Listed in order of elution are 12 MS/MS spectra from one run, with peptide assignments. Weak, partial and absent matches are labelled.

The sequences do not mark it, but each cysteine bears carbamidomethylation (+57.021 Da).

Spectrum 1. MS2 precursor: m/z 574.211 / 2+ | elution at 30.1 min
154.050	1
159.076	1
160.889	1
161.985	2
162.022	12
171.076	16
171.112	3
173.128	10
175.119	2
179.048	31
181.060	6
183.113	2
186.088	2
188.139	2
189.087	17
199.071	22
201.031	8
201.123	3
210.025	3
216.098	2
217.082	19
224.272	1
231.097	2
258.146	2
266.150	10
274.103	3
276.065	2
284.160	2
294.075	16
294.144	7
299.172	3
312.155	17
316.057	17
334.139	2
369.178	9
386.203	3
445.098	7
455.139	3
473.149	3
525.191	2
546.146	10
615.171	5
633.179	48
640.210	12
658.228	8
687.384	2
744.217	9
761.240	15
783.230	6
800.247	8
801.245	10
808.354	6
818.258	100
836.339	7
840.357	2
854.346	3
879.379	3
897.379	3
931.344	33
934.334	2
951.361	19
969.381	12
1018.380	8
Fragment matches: {"y1": 179.048, "y2": 294.075, "y3": 445.098, "y4": 546.146, "y5": 633.179, "y6": 761.240, "y7": 818.258, "y8": 931.344, "y9": 1018.380, "b2": 217.082, "b8": 854.346, "b9": 969.381, "y2-H2O": 276.065, "y5-H2O": 615.171, "y6-NH3": 744.217, "y7-H2O": 800.247, "b2-H2O": 199.071, "b3-H2O": 312.155, "b4-H2O": 369.178, "b8-H2O": 836.339, "b9-H2O": 951.361, "a2": 189.087, "internal LG": 171.112, "internal SL-CO": 173.128, "internal SL-H2O": 183.113, "internal GQ": 186.088, "internal SL": 201.123, "internal QS": 216.098, "internal SLG": 258.146, "internal LGQ": 299.172, "internal SLGQ": 386.203, "internal STE[+21.9819]D": 455.139}
Match: ESLGQSTEDC + a sodium ion in place of a proton (+21.982 Da) (site open) (probable, 90%)

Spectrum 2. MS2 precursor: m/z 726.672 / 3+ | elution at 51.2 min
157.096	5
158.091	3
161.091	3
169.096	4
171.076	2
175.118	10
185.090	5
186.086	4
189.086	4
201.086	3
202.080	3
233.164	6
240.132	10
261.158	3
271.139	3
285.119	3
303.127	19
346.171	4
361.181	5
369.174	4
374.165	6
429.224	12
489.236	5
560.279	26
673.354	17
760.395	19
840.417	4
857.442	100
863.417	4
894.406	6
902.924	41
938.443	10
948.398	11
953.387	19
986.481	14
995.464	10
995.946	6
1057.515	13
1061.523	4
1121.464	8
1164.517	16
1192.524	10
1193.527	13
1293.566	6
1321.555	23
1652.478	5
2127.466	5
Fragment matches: no ion series assigned
Match: none found

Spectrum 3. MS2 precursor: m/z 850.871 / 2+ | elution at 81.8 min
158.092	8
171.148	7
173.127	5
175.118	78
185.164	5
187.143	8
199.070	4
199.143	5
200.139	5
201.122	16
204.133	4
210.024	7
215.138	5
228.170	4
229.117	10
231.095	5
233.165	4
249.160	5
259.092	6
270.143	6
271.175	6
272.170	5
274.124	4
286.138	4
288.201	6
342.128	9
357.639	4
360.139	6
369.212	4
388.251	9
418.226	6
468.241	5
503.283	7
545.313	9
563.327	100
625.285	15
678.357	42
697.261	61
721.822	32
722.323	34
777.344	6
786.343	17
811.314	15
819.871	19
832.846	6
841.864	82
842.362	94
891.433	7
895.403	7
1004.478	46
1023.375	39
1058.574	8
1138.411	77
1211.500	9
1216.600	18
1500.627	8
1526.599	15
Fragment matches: {"y1": 175.118, "y2": 288.201, "y4": 563.327, "y5": 678.357, "y8": 1004.478, "y12++": 721.822, "y13++": 786.343, "b2": 259.092, "b3": 360.139, "b6": 697.261, "b7": 811.314, "b9": 1023.375, "b10": 1138.411, "b13": 1526.599, "y1-NH3": 158.092, "y2-NH3": 271.175, "y4-H2O": 545.313, "y10-NH3": 1211.500, "y13-H2O++": 777.344, "b3-H2O": 342.128, "a2": 231.095, "precursor-H2O++": 841.864, "precursor-NH3++": 842.362, "internal IS-CO": 173.127, "internal TI-CO": 187.143, "internal IS": 201.122, "internal TI": 215.138, "y12++ isotope": 722.323}
Match: EETISDNPDDQFLR with a sodium ion in place of a proton (+21.982 Da) (unlocalised) (probable, 90%)

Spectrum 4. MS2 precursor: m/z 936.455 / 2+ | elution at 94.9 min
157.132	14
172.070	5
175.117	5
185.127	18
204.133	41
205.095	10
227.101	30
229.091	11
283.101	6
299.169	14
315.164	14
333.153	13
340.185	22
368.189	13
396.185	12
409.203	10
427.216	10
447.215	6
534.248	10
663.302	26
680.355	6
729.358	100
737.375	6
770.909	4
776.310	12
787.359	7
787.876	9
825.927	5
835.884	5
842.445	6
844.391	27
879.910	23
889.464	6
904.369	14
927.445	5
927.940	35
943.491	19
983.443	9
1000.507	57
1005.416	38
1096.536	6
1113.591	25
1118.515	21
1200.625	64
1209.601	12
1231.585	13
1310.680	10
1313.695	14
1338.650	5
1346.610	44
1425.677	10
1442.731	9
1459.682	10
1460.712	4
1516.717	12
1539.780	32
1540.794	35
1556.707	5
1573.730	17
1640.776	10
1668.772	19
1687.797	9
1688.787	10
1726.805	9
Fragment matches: {"y2": 204.133, "y4": 447.215, "y5": 534.248, "y9": 983.443, "y11": 1209.601, "y12": 1346.610, "y13": 1459.682, "y14": 1516.717, "y15": 1573.730, "y16++": 844.391, "y17++": 879.910, "b2": 185.127, "b3": 299.169, "b7": 663.302, "b9": 889.464, "b13": 1338.650, "b14": 1425.677, "b16": 1668.772, "y3-H2O": 315.164, "y15-NH3": 1556.707, "y16-NH3++": 835.884, "b5-NH3": 396.185, "a2": 157.132, "a16": 1640.776, "precursor-H2O++": 927.445, "precursor-NH3++": 927.940, "internal NGG": 229.091}
Match: LANGGIDLITQGYSNEGK + a sodium ion in place of a proton (+21.982 Da) (site open) (probable, 90%)

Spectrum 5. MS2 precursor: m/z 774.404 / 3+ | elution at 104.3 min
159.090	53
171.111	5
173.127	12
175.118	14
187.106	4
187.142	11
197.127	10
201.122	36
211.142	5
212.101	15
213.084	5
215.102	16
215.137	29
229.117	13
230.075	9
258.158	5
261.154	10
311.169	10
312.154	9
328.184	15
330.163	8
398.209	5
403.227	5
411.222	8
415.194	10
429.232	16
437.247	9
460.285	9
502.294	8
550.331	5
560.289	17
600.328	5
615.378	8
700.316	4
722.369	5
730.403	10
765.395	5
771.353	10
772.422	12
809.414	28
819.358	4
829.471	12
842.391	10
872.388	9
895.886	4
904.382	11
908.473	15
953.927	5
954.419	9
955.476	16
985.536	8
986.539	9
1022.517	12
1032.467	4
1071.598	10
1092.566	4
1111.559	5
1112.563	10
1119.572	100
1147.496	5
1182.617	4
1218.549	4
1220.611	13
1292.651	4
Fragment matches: {"y6": 700.316, "y7": 771.353, "y8": 842.391, "y9": 955.476, "y11": 1111.559, "b2": 201.122, "b4": 437.247, "b5": 550.331, "b10-NH3": 1119.572, "b10-NH3++": 560.289, "a2": 173.127, "y11 isotope": 1112.563}
Match: SIVHILDEQTAGVIAAHAESEK picked at isotope +3 (favoured, 65%); else SIVHILDEQ[+0.9840]TAGVIAAHAESEK picked at isotope +2 (outside chance, 25%)
Either deamidation, or the instrument picked a heavier isotope.

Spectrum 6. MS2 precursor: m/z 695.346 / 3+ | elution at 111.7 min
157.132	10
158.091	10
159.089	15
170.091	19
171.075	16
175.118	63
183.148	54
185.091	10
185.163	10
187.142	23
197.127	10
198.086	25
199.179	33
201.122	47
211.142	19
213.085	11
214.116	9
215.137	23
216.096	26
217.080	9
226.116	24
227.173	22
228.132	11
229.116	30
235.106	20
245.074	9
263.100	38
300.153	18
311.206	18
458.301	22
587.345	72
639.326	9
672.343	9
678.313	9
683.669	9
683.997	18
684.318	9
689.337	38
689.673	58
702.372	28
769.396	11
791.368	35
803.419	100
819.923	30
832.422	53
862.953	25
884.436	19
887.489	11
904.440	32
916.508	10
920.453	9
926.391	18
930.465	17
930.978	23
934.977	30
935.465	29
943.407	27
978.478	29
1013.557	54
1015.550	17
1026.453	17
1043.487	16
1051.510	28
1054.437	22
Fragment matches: no ion series assigned
Match: unknown

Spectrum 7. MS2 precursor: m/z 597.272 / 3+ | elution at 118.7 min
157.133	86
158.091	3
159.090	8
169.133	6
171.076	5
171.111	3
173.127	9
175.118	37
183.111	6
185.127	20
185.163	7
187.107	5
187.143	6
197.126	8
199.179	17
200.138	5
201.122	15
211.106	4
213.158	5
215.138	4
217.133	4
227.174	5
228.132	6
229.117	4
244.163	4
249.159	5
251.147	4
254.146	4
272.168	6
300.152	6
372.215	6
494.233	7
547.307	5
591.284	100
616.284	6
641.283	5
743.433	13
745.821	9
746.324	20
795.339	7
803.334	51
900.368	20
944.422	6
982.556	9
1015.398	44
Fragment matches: {"y1": 175.118, "y4": 494.233, "y5": 591.284, "y10++": 616.284, "y13++": 745.821, "y14++": 803.334, "b2": 185.127, "b3": 300.152, "y1-NH3": 158.091, "a2": 157.133, "internal LL-CO": 199.179, "internal LN-CO": 200.138, "internal LD-CO": 201.122, "internal LL": 227.174, "internal LN": 228.132, "internal LD": 229.117}
Match: ALDSGDYLLNDPFGDR plus a sodium ion in place of a proton (+21.982 Da), site not determined (uncertain, 40%)

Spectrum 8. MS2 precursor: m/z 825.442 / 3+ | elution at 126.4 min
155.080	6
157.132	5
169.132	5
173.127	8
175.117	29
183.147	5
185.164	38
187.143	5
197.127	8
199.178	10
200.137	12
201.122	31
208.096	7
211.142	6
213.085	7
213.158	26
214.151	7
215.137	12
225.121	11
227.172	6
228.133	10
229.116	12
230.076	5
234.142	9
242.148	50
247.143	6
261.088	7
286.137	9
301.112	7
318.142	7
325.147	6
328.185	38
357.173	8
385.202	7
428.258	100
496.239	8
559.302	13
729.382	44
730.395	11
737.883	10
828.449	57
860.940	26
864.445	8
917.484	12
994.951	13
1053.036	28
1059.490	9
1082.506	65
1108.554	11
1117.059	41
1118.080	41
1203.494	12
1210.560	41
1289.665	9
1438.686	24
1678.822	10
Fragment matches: no ion series assigned
Match: unidentified

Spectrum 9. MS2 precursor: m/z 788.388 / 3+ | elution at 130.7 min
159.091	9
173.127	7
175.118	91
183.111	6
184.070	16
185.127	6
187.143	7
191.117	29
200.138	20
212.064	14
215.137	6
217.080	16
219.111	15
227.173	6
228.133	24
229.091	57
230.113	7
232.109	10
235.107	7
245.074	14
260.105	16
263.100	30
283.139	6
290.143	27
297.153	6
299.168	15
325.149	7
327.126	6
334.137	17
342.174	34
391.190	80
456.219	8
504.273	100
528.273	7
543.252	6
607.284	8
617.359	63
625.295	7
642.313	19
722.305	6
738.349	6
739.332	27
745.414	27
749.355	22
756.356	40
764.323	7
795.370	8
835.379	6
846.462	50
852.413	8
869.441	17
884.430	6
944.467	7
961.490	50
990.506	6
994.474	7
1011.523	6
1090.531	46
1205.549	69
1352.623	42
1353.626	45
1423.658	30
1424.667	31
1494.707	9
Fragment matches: no ion series assigned
Match: unidentified

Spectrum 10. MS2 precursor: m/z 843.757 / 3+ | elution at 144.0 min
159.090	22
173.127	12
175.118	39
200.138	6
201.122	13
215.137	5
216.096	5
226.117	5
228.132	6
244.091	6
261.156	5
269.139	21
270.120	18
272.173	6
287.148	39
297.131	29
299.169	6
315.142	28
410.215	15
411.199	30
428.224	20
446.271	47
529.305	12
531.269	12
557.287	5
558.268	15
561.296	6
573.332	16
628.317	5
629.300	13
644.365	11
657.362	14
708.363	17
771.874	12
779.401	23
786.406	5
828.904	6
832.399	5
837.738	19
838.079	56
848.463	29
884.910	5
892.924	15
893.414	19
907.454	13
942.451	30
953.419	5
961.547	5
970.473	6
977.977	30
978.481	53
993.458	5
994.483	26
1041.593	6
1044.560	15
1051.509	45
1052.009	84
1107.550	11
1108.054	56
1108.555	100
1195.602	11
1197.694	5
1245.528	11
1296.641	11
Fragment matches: no ion series assigned
Match: none found

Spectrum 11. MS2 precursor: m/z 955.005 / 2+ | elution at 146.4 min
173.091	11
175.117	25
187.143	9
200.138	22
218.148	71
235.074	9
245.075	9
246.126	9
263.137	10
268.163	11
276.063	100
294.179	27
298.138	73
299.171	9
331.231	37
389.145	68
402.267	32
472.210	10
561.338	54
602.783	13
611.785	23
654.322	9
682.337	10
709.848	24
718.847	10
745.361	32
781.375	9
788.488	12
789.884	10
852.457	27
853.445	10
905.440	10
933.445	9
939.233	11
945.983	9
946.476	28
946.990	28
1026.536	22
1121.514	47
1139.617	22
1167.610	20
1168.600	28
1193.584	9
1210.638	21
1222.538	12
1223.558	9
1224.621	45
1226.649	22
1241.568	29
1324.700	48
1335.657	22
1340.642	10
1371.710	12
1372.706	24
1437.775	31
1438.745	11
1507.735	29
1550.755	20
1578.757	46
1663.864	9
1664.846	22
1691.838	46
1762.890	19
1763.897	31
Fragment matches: {"y2": 218.148, "y3": 331.231, "y4": 402.267, "y8": 788.488, "y10": 1026.536, "y11": 1139.617, "y12": 1210.638, "y13": 1324.700, "y14": 1437.775, "b6": 472.210, "b12": 1121.514, "b13": 1222.538, "b14": 1335.657, "b16": 1507.735, "b17": 1578.757, "b18": 1691.838, "b19": 1762.890, "y2-H2O": 200.138, "precursor-H2O++": 945.983, "precursor-NH3++": 946.476, "internal NAL": 299.171, "b19 isotope": 1763.897}
Match: ASAGNALNAITDTITAALAK with a sodium ion in place of a proton (+21.982 Da); the site is not settled (probable, 90%)

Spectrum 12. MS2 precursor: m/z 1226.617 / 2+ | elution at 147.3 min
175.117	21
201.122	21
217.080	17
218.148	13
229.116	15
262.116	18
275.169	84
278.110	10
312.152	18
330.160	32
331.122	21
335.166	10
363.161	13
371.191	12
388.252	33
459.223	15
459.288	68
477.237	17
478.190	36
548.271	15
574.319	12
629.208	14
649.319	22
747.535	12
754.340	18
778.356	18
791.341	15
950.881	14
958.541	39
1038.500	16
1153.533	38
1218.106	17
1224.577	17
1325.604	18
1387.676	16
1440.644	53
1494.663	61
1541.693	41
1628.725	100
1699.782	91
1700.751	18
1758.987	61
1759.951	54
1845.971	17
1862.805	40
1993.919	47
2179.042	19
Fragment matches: {"y2": 218.148, "y3": 275.169, "y4": 388.252, "y5": 459.288, "y6": 574.319, "y10": 958.541, "y19": 1845.971, "b2": 217.080, "b3": 331.122, "b4": 478.190, "b14": 1494.663, "b19": 1993.919, "y2-NH3": 201.122, "internal AIDA": 371.191}
Match: SENFESPSPLAVVDSIAIDAIGAK with a sodium ion in place of a proton (+21.982 Da); the site is not settled (uncertain, 40%)

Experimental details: The protease used was trypsin. Data acquired on Q Exactive.